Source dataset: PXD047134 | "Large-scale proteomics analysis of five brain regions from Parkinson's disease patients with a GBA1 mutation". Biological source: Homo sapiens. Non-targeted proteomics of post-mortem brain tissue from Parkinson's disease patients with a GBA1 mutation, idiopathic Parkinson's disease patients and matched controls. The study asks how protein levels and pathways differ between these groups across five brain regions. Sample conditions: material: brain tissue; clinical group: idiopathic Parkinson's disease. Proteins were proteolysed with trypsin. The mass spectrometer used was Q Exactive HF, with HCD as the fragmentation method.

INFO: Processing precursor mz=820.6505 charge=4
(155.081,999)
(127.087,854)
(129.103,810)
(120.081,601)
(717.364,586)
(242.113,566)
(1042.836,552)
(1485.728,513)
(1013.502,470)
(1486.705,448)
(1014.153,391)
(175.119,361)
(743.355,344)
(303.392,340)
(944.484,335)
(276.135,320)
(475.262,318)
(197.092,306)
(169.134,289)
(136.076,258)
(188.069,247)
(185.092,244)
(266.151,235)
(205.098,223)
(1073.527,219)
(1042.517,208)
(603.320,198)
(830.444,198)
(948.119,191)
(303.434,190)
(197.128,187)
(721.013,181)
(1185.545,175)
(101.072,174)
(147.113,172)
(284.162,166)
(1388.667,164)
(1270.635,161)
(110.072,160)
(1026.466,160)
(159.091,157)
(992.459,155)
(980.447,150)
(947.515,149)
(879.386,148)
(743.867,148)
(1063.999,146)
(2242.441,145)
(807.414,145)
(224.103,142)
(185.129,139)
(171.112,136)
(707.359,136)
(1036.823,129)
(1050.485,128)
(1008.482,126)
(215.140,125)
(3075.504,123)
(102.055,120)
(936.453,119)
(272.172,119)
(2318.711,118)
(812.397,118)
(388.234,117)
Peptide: GPSPVSSEGIKDFFSMKPEWENLNQSNVR
Est. probability: 99%
Runners-up: none found
Precursor error: +1.9 ppm | Bonds covered: 14 of 28 | Protein match: Solute carrier family 12 member 5 (SLC12A5, Q9H2X9) | Neutral mass: 3278.573 Da
Ions assigned:
m/z 101.072: immonium Q
m/z 102.055: immonium E
m/z 120.081: immonium F
m/z 127.087: a2
m/z 155.081: b2
m/z 159.091: immonium W
m/z 169.134: int PV-CO
m/z 171.112: int GI
m/z 175.119: y1
m/z 185.092: int PS
m/z 197.128: int PV
m/z 224.103: b3-H2O
m/z 242.113: b3
m/z 266.151: int SPV-H2O
m/z 284.162: int SPV
m/z 388.234: y3
m/z 475.262: y4
m/z 603.320: y5
m/z 717.364: y6
m/z 743.355: y12^2
m/z 807.414: y13^2
m/z 830.444: y7
m/z 944.484: y8
m/z 948.119: y24^3
m/z 1013.502: y26^3
m/z 1042.517: y27^3
m/z 1073.527: y9
m/z 1388.667: y11
m/z 1485.728: y12